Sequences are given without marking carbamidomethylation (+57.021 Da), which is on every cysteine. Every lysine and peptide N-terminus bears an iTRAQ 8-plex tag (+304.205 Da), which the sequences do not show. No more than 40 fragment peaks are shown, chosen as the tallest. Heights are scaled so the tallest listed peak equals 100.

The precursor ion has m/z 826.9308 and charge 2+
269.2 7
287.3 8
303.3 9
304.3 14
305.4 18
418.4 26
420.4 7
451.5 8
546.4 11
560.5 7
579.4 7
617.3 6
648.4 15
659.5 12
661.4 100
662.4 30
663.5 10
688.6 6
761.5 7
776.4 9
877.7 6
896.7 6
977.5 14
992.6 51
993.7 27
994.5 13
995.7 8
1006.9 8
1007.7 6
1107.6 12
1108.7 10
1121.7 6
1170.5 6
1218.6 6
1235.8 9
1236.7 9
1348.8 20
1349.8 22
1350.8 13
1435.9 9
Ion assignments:
* 661.4 = y5
* 992.6 = y8 or b6
* 662.4 = y5+i
* 1349.8 = b9
* 304.3 = y2
* 1350.8 = b9+i
* 1107.6 = b7
* 546.4 = y4
* 1108.7 = b7+i
* 287.3 = y2-NH3
* 877.7 = a5
Candidate: QEVMISDLEER
Match probability: 0.35
Not ruled out: anything else, 0.65

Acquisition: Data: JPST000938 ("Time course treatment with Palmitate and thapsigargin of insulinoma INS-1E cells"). Sample from Rattus rattus. Recorded for this sample: material: INS-1E insulinoma cells; strain: INS-1E. Digestion of the proteins employed trypsin. Acquisition: CID on LTQ Orbitrap Velos. Fragment m/z values are accurate only to about 0.5.